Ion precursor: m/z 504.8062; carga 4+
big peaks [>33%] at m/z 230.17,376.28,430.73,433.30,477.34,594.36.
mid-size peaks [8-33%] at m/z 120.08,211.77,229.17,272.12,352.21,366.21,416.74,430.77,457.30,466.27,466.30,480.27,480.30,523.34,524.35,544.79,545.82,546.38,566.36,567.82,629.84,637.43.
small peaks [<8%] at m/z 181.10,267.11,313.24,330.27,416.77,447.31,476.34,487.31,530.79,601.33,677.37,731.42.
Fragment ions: y1 = 376.28 | y2 = 433.30 | y3 = 546.38 | b2 = 457.30 | b3 = 594.36 | b4 = 731.42 | b4++ = 366.21 | b5++ = 430.73 | b6++ = 480.27 | b7++ = 544.79 | b8++ = 601.33 | b9++ = 629.84 | a3 = 566.36 | int HE = 267.11 | whole tag = 230.17
Best match: [+229.1629]-NLHHEVELGVLLGK[+229.1629] (near certain, 99%)
Modifications: a TMT 6/10/11-plex tag on the N-terminus and a TMT 6/10/11-plex tag on K14 | Molecular formula: C86[13C]8H156N22[15N]2O24 | Calculated monoisotopic mass: 2015.1933 Da | Cleavages seen: 11 of 13 | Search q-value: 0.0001 | Measured neutral mass: 2015.196 Da | Residues the ladder does not order: N1-L2, V10-L11

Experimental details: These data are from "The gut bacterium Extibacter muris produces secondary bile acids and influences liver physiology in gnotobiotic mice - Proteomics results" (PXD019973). Sample organism: Mus musculus. Recorded for this sample: material: liver. Cleavage enzyme: trypsin. The instrument was Q Exactive HF.